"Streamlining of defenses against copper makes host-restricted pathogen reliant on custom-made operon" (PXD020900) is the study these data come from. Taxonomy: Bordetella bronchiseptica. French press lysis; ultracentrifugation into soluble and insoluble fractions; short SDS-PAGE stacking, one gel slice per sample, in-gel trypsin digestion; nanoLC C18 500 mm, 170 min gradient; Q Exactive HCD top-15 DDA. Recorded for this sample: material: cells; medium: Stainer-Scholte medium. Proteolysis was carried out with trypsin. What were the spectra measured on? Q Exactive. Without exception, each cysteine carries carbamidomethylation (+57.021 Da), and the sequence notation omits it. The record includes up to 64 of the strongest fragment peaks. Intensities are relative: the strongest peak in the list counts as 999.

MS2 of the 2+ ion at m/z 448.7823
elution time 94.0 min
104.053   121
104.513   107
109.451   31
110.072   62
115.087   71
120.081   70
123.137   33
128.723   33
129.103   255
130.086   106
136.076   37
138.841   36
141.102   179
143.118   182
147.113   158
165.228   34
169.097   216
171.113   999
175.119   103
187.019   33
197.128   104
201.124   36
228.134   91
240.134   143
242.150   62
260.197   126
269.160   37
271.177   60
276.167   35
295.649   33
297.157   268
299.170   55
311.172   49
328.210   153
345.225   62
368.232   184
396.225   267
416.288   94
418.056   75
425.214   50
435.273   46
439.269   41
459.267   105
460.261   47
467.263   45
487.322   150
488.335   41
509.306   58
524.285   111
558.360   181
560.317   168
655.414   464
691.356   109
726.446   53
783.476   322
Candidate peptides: {"IGAPAAGVLK": 0.99}
Mods: none; Calculated mass: 895.5491 Da; Observed mass: 895.550 Da
Peaks accounted for: 129.103 y1-H2O+, 130.086 y1-NH3+, 141.102 int AP-CO, 143.118 a2+, 147.113 y1+, 169.097 int AP, 171.113 b2+, 228.134 int AGV, 240.134 int APA, 242.150 b3+, 260.197 y2+, 297.157 int GAPA, 299.170 int AAGV, 311.172 int APAA, 328.210 y7++, 396.225 int PAAGV, 416.288 y4+, 487.322 y5+, 509.306 int PAAGVL, 558.360 y6+, 655.414 y7+, 726.446 y8+, 783.476 y9+